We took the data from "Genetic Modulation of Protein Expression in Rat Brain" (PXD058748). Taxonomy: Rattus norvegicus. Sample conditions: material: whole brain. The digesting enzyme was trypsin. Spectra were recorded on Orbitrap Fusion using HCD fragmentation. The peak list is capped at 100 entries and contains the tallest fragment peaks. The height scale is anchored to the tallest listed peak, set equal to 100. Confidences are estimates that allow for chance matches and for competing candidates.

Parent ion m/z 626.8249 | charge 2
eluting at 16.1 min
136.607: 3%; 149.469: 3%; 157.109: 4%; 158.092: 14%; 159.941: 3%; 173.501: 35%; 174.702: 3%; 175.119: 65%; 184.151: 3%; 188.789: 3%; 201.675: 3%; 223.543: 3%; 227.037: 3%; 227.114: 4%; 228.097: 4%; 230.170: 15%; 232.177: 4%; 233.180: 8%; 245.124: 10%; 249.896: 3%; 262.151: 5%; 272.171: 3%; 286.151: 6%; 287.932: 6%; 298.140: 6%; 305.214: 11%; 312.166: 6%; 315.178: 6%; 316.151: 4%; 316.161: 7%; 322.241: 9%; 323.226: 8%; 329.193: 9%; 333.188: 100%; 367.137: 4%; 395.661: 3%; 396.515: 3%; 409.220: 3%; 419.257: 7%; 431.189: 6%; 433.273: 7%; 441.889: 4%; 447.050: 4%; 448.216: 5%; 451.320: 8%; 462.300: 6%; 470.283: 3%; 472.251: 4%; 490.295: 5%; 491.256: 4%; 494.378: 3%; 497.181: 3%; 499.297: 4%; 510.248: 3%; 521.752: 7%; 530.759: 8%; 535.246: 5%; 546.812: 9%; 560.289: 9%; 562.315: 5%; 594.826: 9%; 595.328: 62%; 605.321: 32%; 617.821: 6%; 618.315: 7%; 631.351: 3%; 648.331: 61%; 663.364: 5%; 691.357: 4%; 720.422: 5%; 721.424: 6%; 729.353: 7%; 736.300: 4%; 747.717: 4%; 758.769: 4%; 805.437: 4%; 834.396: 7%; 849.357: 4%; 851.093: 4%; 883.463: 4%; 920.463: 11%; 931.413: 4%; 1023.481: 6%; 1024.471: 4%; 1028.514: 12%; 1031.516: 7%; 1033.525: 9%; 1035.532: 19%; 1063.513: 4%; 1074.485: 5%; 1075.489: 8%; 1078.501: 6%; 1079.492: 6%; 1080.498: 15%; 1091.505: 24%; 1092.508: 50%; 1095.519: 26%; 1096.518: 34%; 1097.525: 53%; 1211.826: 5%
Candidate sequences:
  [TMTpro]-NADLSDASR: 99%
Elemental formula: C44[13C]7H86N14[15N]2O20
Calculated monoisotopic mass: 1251.6380 Da
Share of listed intensity explained: 37%
Bonds covered: 8 of 8
Protein: Coiled-coil domain containing 88C (Ccdc88c, A0A8I5ZTX2)
Protein's organism: Rattus norvegicus
Observed mass: 1251.635 Da
Residues whose order the peaks leave open: none
Fragment annotation:
mz,ion
157.11,y1-H2O
158.09,y1-NH3
175.12,y1
245.12,y2-NH3
262.15,y2
298.14,int DLS-H2O
305.21,cleaved tag
315.18,y3-H2O
316.15,int DLS
316.16,y3-NH3
333.19,y3
419.26,b1
431.19,y4-NH3
448.22,y4
462.30,a2
490.30,b2
535.25,y5
605.32,b3
617.82,parent-H2O^2
618.32,parent-NH3^2
648.33,y6
805.44,b5
834.40,y8
920.46,b6